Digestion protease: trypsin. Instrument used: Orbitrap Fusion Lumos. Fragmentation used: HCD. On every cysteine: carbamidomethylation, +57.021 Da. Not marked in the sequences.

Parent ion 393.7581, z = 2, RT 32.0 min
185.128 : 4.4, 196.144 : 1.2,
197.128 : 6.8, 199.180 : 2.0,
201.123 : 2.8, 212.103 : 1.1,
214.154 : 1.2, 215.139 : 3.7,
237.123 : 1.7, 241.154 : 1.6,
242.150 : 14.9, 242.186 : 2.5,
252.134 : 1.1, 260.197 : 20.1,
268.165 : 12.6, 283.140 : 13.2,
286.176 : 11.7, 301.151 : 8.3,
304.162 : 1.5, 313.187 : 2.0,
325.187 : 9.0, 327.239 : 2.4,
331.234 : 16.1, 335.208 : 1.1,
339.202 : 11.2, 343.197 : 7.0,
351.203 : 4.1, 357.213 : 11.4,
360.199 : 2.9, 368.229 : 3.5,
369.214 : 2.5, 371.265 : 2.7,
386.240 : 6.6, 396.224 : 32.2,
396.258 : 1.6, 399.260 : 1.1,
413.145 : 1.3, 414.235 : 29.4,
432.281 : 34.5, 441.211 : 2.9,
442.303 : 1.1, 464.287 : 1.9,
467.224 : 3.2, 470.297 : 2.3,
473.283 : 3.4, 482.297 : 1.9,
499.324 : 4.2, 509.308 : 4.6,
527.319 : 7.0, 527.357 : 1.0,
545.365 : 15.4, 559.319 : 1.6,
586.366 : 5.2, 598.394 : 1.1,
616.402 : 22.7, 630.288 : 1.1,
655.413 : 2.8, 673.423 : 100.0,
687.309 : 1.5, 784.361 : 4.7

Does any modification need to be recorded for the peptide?
None to report.

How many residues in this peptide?
It has 8 residues.

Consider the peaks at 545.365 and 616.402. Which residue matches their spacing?
Gap 71.037: alanine (A), residue mass 71.037.

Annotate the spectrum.
| m/z | ion |
|---|---|
| 185.128 | internal AI |
| 197.128 | internal IT-H2O |
| 214.154 | a3 |
| 215.139 | internal IT |
| 242.150 | b3 |
| 242.186 | y2-H2O |
| 260.197 | y2 |
| 268.165 | internal AIT-H2O |
| 286.176 | internal AIT |
| 331.234 | y3 |
| 343.197 | internal GAIT |
| 357.213 | internal AITA |
| 399.260 | internal ITAI |
| 432.281 | y4 |
| 499.324 | a6 |
| 509.308 | b6-H2O |
| 527.319 | b6 |
| 527.357 | y5-H2O |
| 545.365 | y5 |
| 598.394 | y6-H2O |
| 616.402 | y6 |
| 655.413 | y7-H2O |
| 673.423 | y7 |

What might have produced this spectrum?
* LGAITAIK, 99%
Likely interfering peptide: GIKPPGYYER, 3+, precursor 393.88. Ions: y2 304.162, b4 396.258, y3 467.224, y4 630.288, y5 687.309, y6 784.361